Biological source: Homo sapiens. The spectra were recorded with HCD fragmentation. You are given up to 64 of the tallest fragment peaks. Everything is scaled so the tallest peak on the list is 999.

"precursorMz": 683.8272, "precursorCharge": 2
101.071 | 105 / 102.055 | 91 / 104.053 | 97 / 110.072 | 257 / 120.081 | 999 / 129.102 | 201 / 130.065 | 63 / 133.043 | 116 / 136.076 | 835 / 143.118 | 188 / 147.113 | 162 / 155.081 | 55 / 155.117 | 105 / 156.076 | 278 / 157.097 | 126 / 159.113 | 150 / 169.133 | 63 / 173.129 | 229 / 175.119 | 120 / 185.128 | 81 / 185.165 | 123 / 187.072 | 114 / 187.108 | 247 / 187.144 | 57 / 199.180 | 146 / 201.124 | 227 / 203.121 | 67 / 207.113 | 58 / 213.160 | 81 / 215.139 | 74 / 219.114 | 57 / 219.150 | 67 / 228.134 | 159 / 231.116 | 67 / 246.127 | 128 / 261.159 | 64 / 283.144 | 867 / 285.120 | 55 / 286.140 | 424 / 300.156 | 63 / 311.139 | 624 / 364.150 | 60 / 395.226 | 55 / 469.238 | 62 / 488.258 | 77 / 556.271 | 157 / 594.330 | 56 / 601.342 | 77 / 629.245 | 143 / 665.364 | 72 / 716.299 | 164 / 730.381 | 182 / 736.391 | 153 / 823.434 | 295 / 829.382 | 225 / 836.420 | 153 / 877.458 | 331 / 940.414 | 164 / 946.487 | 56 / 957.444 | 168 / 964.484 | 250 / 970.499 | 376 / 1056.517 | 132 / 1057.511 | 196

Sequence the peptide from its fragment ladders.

Charge 2+ and m/z 683.8272 put the neutral mass of the precursor at 1365.640 Da.

y ladder from the C-terminus, baseline water + proton = 19.018:
y1 156.076: +137.058 = H
y2 285.120: +129.044 = E
y4 469.238: +184.118 = perhaps A + L/I (order unknown)
y5 556.271: +87.033 = S
y6 716.299: +160.028 = C(+57.02)
y7 829.382: +113.083 = L/I
y8 957.444: +128.062 = Q
y9 1056.517: +99.073 = V
Gap from the last y ion to MH+: 310.13 = perhaps F + Y (order unknown)

Result: [310.13]VQLC[+57.0215]S[184.118]EH, incomplete where a mass is shown. L = Leu or Ile.

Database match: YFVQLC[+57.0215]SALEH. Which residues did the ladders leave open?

310.13 = YF (calculated 310.132)
184.118 = AL (calculated 184.121)
Its calculated mass is 1365.639 Da, and the precursor gives 1365.640.

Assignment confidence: high, 99%
Peak identities: {"101.071": "imm. Q", "102.055": "imm. E", "110.072": "imm. H", "120.081": "imm. F", "133.043": "imm. C(cam)", "136.076": "imm. Y", "156.076": "y1", "185.128": "AL internal", "228.134": "VQ internal", "283.144": "a2", "285.120": "y2", "311.139": "b2", "469.238": "y4", "556.271": "y5", "716.299": "y6", "829.382": "y7", "940.414": "y8-NH3", "957.444": "y8", "1056.517": "y9"}